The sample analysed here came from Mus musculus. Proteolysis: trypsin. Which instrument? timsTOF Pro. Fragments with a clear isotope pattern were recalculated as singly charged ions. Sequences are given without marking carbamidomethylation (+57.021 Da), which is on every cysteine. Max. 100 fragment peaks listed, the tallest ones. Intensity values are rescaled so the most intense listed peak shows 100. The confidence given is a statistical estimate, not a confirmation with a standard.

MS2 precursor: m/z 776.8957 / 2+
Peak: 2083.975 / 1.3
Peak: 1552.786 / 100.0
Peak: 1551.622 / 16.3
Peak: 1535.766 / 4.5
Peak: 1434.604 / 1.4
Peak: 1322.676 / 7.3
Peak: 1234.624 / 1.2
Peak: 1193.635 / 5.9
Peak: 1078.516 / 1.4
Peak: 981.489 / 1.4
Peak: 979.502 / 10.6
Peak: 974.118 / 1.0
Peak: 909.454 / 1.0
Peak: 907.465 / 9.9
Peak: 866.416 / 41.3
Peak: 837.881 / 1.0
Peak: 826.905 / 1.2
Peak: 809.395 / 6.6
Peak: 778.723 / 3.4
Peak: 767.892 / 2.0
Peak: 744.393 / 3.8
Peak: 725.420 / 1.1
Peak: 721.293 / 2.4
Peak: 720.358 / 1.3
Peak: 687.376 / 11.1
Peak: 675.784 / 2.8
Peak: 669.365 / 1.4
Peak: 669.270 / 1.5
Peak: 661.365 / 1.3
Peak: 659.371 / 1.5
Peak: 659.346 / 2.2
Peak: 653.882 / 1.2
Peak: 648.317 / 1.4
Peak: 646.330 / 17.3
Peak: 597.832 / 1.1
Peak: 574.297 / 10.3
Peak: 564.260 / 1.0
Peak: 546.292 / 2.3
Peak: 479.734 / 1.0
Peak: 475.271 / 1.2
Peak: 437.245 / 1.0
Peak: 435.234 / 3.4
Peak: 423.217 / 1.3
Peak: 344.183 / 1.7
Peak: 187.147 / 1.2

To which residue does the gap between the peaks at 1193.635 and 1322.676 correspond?
The separation is 129.041, consistent with glutamate (E) at residue mass 129.043.

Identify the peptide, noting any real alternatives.
1) VMEK[hydroxyisobutyryl]LGYPNPYR	0.90

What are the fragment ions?
344.183 -> internal-EK[hydroxyisobutyryl], 435.234 -> y3+, 546.292 -> a4+, 574.297 -> b4+, 646.330 -> y5+, 669.365 -> b5-H2O+, 687.376 -> b5+, 744.393 -> b6+, 767.892 -> precursor-H2O++, 809.395 -> y6+, 866.416 -> y7+, 907.465 -> b7+, 979.502 -> y8+, 1193.635 -> y9+, 1322.676 -> y10+, 1552.786 -> precursor+